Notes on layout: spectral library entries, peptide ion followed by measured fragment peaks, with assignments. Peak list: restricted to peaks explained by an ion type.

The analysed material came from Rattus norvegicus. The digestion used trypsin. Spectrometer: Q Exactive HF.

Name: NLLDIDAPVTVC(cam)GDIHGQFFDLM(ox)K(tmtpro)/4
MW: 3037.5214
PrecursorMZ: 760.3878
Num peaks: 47
110.07 319 H immonium
120.08 302 F immonium
200.14 999 a2+
228.13 490 b2+
267.68 150 y2-CH4SO++
280.17 158 internal PVT-H2O
298.18 149 internal PVT
299.68 84 y2++
305.21 186 intact tag
324.19 76 b3-NH3+
333.09 89 internal C(cam)GD
341.22 252 b3+
344.15 177 internal DID
415.18 116 internal DIDA
439.22 69 b4-NH3+
451.32 823 y1+
456.25 210 b4+
534.36 312 y2-CH4SO+
569.33 75 b5+
598.36 371 y2+
684.36 79 b6+
711.44 217 y3+
738.37 94 b7-NH3+
755.40 133 b7+
826.47 144 y4+
909.53 89 y5-CH4SO+
955.52 161 y5-H2O+
973.53 86 y5+
1056.61 81 y6-CH4SO+
1120.60 74 y6+
1133.62 540 b11-H2O+
1164.54 98 b21++
1230.64 85 y7-H2O+
1241.69 163 y8-CH4SO+
1305.69 157 y8+
1378.74 193 y9-CH4SO+
1442.75 204 y9+
1555.83 70 y10+
1727.87 85 y12+
1869.89 70 y13-H2O+
1887.91 194 y13+
1922.98 104 y14-CH4SO+
1986.97 92 y14+
2024.02 217 y15-CH4SO+
2088.02 174 y15+
2220.15 123 y17-CH4SO+
2284.14 97 y17+
Confidence: 0.99